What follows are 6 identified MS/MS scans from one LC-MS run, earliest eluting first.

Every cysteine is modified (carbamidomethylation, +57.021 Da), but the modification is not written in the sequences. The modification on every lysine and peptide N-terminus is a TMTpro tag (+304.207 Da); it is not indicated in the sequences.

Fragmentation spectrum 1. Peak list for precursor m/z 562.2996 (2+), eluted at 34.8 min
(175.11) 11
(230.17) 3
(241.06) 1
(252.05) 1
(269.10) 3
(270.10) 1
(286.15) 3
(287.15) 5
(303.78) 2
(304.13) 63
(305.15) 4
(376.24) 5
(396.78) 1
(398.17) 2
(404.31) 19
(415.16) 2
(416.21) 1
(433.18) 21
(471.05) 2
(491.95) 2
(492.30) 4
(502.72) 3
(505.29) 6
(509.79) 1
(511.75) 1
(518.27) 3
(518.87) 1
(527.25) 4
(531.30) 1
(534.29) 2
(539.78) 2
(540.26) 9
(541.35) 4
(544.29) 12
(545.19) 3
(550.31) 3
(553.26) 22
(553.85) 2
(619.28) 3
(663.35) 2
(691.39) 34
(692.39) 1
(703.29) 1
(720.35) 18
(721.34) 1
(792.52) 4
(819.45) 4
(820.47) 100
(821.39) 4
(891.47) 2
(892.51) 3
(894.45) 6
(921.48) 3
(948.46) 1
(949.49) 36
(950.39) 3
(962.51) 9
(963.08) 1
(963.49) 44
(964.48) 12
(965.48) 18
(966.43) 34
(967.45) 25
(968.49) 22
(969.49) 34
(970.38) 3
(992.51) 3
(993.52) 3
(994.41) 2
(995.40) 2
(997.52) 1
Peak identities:
820.47	b5+
304.13	y2+
949.49	b6+
691.39	b4+
553.26	parent-H2O++
433.18	y3+
404.31	b1+
720.35	y6+
544.29	b3-H2O+ or y4-H2O+
175.11	y1+
505.29	b2+
287.15	y2-NH3+
376.24	a1+
792.52	a5+
821.39	b5+ 13C
286.15	y2-H2O+
619.28	y5+
950.39	b6+ 13C
921.48	a6+
534.29	a3+
415.16	y3-H2O+
692.39	b4+ 13C
721.34	y6+ 13C
Top hit: VTGEEER
Posterior probability: 98%
Intensity explained: 56%

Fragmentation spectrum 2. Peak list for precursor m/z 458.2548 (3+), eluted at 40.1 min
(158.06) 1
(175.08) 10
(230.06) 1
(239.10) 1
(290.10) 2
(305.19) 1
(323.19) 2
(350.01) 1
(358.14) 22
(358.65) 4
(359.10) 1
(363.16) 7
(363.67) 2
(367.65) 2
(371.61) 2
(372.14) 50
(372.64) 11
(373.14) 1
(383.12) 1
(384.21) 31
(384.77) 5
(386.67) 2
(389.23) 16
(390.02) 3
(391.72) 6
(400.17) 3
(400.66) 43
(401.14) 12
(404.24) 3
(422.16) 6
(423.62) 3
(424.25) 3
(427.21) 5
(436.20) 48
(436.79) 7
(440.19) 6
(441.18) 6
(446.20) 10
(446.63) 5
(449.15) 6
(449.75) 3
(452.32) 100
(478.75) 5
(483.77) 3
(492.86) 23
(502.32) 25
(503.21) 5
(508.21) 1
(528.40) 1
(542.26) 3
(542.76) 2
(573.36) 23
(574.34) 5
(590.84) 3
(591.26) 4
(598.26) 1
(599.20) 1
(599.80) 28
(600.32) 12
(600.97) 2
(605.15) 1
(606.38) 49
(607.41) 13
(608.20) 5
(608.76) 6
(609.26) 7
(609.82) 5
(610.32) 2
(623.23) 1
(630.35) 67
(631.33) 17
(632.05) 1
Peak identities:
452.32	parent-H2O+++
630.35	y6+
606.38	b3+
436.20	b6++
400.66	b5++
384.21	y7++
599.80	b9++
502.32	y4+
492.86	b7++
573.36	y5+
631.33	y6+ 13C
389.23	y3+
607.41	b3+ 13C
175.08	y1+
574.34	y5+ 13C
503.21	y4+ 13C
404.24	b1+
Top hit: VSDHGAIVDR
Posterior probability: 99%
Intensity explained: 65% | Protein: Acetyltransferase, GNAT family (KY5_2285, A0A291Q735)

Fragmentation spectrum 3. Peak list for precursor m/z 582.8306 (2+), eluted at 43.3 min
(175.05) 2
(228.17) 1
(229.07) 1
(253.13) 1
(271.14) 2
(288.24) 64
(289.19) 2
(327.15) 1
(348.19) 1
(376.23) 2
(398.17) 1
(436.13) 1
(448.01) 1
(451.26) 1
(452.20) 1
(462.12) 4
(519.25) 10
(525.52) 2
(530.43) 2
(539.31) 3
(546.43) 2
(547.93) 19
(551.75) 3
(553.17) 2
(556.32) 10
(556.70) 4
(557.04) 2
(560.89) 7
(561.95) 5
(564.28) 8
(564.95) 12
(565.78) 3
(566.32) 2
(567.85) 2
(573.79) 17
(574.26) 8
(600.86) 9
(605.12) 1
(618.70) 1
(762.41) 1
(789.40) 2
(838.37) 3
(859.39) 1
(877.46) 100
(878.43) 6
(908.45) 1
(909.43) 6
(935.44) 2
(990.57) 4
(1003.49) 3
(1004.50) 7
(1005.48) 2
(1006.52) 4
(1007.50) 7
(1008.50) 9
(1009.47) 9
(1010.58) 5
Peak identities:
877.46	b6+
288.24	y2+
573.79	parent-H2O++
564.28	b3+
878.43	b6+ 13C
990.57	b7+
376.23	b1+
789.40	y7+
271.14	y2-NH3+
175.05	y1+
762.41	b5+
Top hit: ASTPTDLR
Posterior probability: 95%
Intensity explained: 53% | Protein: Uncharacterized protein (KY5_6586c, A0A291QJE5)

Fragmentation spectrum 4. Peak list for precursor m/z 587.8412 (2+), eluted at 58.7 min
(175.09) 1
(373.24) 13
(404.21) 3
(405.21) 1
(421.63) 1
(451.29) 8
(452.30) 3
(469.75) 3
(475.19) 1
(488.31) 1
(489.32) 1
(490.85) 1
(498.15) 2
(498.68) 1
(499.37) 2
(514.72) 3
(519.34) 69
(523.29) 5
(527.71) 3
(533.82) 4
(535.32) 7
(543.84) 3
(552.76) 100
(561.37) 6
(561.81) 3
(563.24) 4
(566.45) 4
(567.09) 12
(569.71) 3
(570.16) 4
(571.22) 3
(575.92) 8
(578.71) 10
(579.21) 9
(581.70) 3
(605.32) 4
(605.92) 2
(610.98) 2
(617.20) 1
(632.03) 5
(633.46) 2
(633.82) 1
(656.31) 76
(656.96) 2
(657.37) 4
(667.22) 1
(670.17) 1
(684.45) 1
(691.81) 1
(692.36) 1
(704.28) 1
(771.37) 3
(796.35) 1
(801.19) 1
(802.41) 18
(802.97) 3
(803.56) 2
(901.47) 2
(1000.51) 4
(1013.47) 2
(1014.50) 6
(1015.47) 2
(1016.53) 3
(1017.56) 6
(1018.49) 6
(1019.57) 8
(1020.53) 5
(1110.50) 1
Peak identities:
656.31	y6+
519.34	b2+
802.41	b5+
373.24	y3+
578.71	parent-H2O++
1000.51	b7+
404.21	b1+
771.37	y7+
901.47	b6+
175.09	y1+
405.21	b1+ 13C
Top hit: VDPADVVR
Posterior probability: 99%
Intensity explained: 41% | Protein: Lipoprotein (KY5_5441c, A0A291QFG6)

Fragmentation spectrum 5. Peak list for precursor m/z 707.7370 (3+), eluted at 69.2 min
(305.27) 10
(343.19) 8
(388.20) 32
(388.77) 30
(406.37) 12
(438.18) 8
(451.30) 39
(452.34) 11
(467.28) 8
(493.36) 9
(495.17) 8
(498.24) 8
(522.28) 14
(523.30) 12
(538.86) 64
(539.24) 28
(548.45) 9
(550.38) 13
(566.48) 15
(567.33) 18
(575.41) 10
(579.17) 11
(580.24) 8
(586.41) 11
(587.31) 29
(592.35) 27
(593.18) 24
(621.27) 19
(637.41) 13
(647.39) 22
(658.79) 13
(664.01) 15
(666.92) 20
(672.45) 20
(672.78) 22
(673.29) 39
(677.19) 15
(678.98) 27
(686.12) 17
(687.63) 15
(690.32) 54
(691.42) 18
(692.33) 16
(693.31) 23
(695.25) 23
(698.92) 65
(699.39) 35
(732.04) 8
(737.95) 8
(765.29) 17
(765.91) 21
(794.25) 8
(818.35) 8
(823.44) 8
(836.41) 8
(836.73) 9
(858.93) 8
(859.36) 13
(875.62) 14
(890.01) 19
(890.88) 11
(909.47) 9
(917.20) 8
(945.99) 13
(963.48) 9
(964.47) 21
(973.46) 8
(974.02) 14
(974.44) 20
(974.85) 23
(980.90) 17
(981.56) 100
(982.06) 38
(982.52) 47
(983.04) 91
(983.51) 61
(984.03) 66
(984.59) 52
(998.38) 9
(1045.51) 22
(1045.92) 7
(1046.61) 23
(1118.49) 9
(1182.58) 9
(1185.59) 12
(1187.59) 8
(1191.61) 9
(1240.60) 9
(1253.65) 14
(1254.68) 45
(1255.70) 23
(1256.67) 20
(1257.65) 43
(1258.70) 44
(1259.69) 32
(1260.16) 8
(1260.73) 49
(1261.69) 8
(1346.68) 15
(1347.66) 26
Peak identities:
538.86	y7++
388.20	y4++
592.35	b2+
1045.51	b6+
890.01	b10++
1346.68	b9+
974.02	b12++
406.37	b1+
1191.61	y8+
343.19	y3+
495.17	y6++
Top hit: TWPQLDSVDKPAR
Posterior probability: 90%
Intensity explained: 11% | Protein: site-specific DNA-methyltransferase (adenine-specific) (KY5_6035, A0A291QHY2)

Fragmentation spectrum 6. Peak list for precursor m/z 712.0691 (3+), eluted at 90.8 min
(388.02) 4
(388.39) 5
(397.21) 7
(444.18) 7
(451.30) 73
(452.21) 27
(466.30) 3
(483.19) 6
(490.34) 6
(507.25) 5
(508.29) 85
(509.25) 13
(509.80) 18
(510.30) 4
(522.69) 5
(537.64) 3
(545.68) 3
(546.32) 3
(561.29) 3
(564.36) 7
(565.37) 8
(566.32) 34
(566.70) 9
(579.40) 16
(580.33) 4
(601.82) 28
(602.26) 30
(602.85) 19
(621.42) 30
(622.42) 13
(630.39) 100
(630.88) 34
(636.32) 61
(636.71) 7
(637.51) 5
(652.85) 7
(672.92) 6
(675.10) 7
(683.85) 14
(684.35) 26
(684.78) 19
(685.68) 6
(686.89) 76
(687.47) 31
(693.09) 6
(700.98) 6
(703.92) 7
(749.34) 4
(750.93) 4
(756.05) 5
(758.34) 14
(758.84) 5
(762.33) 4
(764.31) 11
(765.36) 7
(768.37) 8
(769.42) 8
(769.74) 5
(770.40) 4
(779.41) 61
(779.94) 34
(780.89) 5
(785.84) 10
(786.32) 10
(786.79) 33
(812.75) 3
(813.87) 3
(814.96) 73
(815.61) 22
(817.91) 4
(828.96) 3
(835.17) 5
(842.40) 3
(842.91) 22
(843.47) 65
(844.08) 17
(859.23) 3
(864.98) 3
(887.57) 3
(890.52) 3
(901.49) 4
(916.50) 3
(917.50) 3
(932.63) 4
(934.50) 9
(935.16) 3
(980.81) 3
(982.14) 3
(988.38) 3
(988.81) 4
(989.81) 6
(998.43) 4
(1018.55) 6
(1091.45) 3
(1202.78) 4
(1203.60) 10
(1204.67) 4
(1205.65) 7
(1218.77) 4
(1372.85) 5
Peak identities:
508.29	b7-H2O++
451.30	y1+
687.47	y10++
602.26	b9++
621.42	y3+
452.21	y1+ 13C
684.35	b10++
842.91	b13++
622.42	y3+ 13C
785.84	b12++
1203.60	b9+
768.37	y4+
564.36	y2+
1204.67	b9+ 13C
Top hit: NGWVTNGGLYFGIK
Posterior probability: 90%
Intensity explained: 26% | Protein: Lipoprotein (KY5_2283, A0A291Q6E4)

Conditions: Biological source: Streptomyces formicae. Sample details: material: whole-cell biomass; medium: SFM agar; time: 5 days growth. Protein digestion was performed with trypsin. Setup: Orbitrap Eclipse, CID. MS2 resolution: low (0.5 m/z tolerance).